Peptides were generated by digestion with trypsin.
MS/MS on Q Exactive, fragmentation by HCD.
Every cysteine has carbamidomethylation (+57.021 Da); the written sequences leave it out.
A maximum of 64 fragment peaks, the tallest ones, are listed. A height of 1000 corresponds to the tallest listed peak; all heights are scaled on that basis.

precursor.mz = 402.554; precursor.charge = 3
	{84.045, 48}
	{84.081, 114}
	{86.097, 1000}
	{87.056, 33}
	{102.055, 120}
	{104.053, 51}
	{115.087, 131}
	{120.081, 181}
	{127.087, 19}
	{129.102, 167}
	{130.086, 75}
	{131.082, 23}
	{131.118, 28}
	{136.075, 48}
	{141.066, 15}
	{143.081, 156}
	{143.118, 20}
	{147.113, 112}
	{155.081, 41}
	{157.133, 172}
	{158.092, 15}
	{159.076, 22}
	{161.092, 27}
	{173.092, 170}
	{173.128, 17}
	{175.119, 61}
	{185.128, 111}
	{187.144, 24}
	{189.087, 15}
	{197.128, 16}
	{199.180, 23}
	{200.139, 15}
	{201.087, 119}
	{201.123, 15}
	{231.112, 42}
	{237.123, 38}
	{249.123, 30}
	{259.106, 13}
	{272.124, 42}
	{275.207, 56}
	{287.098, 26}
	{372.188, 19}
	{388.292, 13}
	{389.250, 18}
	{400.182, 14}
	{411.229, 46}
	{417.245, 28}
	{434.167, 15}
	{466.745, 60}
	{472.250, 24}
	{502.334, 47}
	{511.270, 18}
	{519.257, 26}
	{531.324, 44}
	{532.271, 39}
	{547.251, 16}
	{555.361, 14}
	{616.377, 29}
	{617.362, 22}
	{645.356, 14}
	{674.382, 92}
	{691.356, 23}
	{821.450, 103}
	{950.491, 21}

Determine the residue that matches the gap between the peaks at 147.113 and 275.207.
Gap 128.094: lysine (K), residue mass 128.095.

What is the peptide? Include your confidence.
IAAEFGDNIKK
Estimated probability: 90%

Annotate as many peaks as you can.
{"y(1) +K": 147.113, "y(2) +K": 275.207, "y(3) +I": 388.292, "y(4) +N": 502.334, "y(5) +D": 617.362, "y(6) +G": 674.382, "y(7) +F": 821.450, "y(7)^2": 411.229, "y(8) +E": 950.491, "y(9)^2 +A": 511.270, "b(2) +IA": 185.128, "b(5) +AEF": 532.271, "y(1)-18": 129.102, "y(1)-17": 130.086, "y(8)-18^2": 466.745, "a(2)": 157.133, "int(AA-28)": 115.087, "int(AA)": 143.081, "int(AE-28)": 173.092, "int(AE)": 201.087, "int(AAE)": 272.124, "int(GDN)": 287.098, "int(GDNI)": 400.182, "int(FGDN)": 434.167, "imm. E-18": 84.045, "imm. K-17": 84.081, "imm. L/I": 86.097, "imm. N": 87.056, "imm. E": 102.055, "imm. F": 120.081}

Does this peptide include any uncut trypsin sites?
Yes: after K10 (1 in all).

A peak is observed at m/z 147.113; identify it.
Peak at m/z 147.113, assigned y(1): the last residue (K), charge 1+.

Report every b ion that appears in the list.
b2 and b5.